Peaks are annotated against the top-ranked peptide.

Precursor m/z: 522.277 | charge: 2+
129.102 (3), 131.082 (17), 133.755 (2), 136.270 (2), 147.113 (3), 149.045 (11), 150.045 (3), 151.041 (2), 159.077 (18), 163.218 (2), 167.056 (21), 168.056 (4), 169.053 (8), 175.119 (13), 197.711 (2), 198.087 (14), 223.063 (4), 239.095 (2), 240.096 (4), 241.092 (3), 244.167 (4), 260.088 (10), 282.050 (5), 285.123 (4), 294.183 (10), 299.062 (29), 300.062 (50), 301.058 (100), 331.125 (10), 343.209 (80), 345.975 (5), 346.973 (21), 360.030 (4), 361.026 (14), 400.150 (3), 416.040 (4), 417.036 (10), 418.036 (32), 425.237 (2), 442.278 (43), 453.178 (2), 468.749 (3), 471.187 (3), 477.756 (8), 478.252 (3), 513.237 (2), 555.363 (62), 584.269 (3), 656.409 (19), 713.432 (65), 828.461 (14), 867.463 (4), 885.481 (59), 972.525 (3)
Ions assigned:
y1 175.119
y3 343.209
y4 442.278
y5 555.363
y6 656.409
y7 713.432
y8 828.461
y9 885.481
b2 159.077
b4 331.125
y9-H2O 867.463
y10-H2O^2+ 477.756
y10-NH3^2+ 478.252
b3-H2O 198.087
b6-H2O 471.187
b7-H2O 584.269
a2 131.082
internal-SGD 260.088
Sequence: ASGDGTLVPAR
Conf.: 0.99
Monoisotopic mass: 1042.5407 Da; Source protein: non-specific serine/threonine protein kinase (LOC113500953, A0A7E5WAL1); Position in protein: 373-383; Organism: Trichoplusia ni; Measured neutral mass: 1042.539 Da; Residues whose order the peaks leave open: A1-S2, P9-A10

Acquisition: Species listed for the study: Spodoptera frugiperda and Trichoplusia ni. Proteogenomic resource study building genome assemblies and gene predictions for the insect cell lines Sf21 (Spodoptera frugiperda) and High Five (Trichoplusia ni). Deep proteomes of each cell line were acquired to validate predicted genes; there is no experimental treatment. Conditions of this sample: strain: High Five; material: cells; extract: tryptic peptides, high pH reversed-phase prefractionated; method: MaxQuant Andromeda peak list, HCD FTMS. Enzyme used for proteolysis: trypsin. Charge deconvolution was applied to those fragments whose charge was readable.